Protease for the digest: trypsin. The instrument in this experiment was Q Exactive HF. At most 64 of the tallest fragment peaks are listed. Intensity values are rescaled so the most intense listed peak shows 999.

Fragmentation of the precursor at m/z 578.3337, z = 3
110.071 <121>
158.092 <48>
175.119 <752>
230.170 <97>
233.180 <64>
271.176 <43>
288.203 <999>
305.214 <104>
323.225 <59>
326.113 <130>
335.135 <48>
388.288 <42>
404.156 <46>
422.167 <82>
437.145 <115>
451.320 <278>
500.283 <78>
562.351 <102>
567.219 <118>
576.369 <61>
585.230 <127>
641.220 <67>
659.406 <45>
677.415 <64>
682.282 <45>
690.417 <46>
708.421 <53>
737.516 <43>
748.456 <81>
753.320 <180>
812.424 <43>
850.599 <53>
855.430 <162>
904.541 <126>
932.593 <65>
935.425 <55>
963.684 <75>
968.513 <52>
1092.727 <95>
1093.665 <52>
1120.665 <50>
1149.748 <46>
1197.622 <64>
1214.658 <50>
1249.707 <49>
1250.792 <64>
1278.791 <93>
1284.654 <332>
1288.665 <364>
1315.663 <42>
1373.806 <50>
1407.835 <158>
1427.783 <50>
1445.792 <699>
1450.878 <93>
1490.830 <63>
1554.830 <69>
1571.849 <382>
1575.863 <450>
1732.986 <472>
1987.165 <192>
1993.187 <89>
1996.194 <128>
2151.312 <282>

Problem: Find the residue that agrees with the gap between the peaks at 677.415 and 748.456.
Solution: That is a gap of 71.041, so it matches alanine (A) (residue mass 71.037).

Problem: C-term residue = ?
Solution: R, arginine.

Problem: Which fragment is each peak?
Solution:
175.119: y1
288.203: y2
500.283: y4
1214.658: y11
576.369: b3
677.415: b4
748.456: b5
1445.792: b11
158.092: y1-NH3
271.176: y2-NH3
855.430: y7-NH3
968.513: y8-NH3
1197.622: y11-NH3
659.406: b4-H2O
1427.783: b11-H2O
1732.986: p
305.214: tag ion

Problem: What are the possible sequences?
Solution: (+304.21)-TLGTAISERPDLR (99%)

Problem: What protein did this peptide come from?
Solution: Ribosomal RNA processing 12 (Rrp12, M0R3M8), residues 647 to 659; number of other genes with the same peptide: 1.

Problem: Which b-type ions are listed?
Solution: b3, b4, b5 and b11.

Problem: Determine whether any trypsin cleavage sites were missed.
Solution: No missed cleavages.

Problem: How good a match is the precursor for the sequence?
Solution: Referenced to the computed m/z of 578.3341, the error is -0.6 ppm.